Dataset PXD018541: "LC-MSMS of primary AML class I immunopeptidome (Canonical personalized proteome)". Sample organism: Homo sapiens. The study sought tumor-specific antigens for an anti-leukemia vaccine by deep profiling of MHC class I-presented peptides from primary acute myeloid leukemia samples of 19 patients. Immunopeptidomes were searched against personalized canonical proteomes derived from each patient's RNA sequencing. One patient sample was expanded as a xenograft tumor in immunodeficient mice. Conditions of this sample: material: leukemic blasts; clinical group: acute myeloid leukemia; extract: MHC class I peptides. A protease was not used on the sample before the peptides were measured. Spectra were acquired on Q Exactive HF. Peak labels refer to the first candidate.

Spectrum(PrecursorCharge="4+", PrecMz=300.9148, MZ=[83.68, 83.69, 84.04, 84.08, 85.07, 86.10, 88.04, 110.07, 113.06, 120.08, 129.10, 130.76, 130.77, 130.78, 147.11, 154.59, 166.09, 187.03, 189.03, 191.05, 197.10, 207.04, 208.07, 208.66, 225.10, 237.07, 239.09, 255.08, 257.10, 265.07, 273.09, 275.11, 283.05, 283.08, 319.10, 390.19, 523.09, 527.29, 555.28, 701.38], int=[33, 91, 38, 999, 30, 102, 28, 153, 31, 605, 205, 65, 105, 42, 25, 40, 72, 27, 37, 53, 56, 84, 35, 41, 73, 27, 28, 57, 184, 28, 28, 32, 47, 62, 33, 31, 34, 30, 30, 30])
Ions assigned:
84.08  imm(K-NH3)
110.07  imm(H)
120.08  imm(F)
166.09  y1
555.28  int(HFRN)
701.38  y5
Leading candidate: KSHFRNHKF
Match probability: 90%
Modifications: none; Formula: C55H81N19O12; Precursor error: -0.9 ppm; Matched intensity: 50%; Bond coverage: 2 of 8; Protein: Tight junction-associated protein 1 (TJAP1, Q5JTD0); Residues: 183-191; Organism: Homo sapiens; Precursor neutral mass: 1199.630 Da; Order taken from the database: K1-F4, R5-K8